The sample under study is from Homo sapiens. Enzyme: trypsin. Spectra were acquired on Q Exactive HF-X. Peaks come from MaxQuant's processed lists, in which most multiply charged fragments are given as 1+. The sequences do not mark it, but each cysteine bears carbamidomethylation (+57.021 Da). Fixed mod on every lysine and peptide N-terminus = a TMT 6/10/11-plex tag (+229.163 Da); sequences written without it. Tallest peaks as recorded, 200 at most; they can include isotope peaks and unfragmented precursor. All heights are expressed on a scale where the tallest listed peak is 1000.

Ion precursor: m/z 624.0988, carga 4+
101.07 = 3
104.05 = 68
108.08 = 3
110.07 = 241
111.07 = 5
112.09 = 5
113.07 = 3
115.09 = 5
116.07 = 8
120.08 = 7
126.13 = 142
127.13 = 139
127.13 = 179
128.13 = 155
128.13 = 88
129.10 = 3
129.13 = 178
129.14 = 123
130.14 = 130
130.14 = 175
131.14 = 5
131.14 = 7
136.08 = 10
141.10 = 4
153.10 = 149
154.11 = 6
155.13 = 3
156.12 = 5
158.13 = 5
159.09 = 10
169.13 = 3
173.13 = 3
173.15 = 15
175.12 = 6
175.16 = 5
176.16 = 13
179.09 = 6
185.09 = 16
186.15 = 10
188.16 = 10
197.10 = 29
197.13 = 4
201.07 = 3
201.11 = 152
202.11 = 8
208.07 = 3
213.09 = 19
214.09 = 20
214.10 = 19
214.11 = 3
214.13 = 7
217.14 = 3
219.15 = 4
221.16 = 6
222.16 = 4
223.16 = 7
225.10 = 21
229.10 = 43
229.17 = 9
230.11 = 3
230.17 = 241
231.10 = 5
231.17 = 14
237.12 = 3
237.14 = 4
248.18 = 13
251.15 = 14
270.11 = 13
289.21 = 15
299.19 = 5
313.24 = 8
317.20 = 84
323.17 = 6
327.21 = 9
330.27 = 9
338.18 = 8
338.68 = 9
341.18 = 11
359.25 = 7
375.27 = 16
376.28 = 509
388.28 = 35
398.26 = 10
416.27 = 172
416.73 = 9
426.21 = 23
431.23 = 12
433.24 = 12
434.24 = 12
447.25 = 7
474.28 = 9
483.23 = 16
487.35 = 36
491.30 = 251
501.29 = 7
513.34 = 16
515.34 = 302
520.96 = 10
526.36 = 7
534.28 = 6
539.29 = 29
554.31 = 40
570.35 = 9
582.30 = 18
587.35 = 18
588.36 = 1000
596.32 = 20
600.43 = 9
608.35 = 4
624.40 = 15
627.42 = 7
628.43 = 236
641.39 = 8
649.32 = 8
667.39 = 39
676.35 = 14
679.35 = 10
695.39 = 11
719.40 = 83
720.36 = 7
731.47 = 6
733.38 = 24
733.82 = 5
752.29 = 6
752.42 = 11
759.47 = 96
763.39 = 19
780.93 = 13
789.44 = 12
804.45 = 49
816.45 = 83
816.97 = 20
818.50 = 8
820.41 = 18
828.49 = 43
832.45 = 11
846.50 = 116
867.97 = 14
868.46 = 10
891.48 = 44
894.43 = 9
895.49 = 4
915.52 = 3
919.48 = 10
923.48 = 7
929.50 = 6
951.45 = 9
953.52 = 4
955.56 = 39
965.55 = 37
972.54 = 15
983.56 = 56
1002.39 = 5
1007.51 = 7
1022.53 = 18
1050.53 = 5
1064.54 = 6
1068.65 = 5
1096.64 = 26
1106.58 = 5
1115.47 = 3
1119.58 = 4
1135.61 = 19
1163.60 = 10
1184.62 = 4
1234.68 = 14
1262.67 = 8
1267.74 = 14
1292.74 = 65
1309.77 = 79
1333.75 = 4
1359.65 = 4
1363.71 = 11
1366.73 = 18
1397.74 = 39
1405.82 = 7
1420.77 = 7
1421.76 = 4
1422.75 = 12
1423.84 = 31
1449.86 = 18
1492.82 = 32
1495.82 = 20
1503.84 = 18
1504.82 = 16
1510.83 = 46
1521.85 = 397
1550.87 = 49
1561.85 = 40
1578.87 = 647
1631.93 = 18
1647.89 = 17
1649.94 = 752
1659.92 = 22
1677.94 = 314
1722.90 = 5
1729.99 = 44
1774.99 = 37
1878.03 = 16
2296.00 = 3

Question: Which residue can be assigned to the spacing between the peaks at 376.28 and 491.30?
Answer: The gap is 115.02, which matches aspartate (D), residue mass 115.03.

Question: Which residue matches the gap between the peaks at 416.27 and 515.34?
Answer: For a gap of 99.07, the match is valine (V), with residue mass 99.07.

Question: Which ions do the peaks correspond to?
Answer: y1 = 376.28, y2 = 491.30, y3 = 588.36, y4 = 719.40, y5 = 816.45, y6 = 915.52, y7 = 972.54, y9 = 1184.62, y11 = 1397.74, y12 = 1510.83, y13 = 1647.89, y14^2 = 867.97, b1 = 317.20, b2 = 416.27, b3 = 515.34, b4 = 628.43, b5 = 759.47, b6 = 846.50, b7 = 983.56, b8 = 1096.64, b10 = 1309.77, b12 = 1521.85, b13 = 1578.87, b14 = 1677.94, b15 = 1774.99, b16^2 = 953.52, y1-NH3 = 359.25, y2-NH3 = 474.28, y3-H2O = 570.35, y12-H2O = 1492.82, b2-H2O = 398.26, b6-H2O = 828.49, b7-H2O = 965.55, b10-NH3 = 1292.74, b12-H2O = 1503.84, b12-H2O^2 = 752.42, b13-NH3 = 1561.85, b13-H2O^2 = 780.93, b14-H2O = 1659.92, a1 = 289.21, a2 = 388.28, a3 = 487.35, a4 = 600.43, a5 = 731.47, a6 = 818.50, a7 = 955.56, a8 = 1068.65, a13 = 1550.87, a14 = 1649.94, internal VP-CO = 169.13, internal PD-CO = 185.09, internal SH-CO = 197.10, internal VP = 197.13, internal PM-CO = 201.11, internal PD = 213.09, internal GR = 214.13, internal HL-CO = 223.16, internal SH = 225.10, internal PM = 229.10, internal HL = 251.15, internal PDG = 270.11, internal LGR = 327.21, internal SHL = 338.18, internal GRPD = 426.21, imm M = 104.05, imm H = 110.07, imm R-NH3 = 112.09, tag ion = 230.17, reporter ion = 126.13, reporter ion = 127.13, reporter ion = 127.13, reporter ion = 128.13, reporter ion = 128.13, reporter ion = 129.13, reporter ion = 129.14, reporter ion = 130.14, reporter ion = 130.14, reporter ion = 131.14, reporter ion = 131.14, imm H 13C = 111.07, internal PM-CO 13C = 202.11, internal PM 13C = 230.11, tag ion 13C = 231.17, y14^2 13C = 868.46

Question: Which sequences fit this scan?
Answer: SVVLMSHLGRPDGVPMPDK
Match probability: 0.99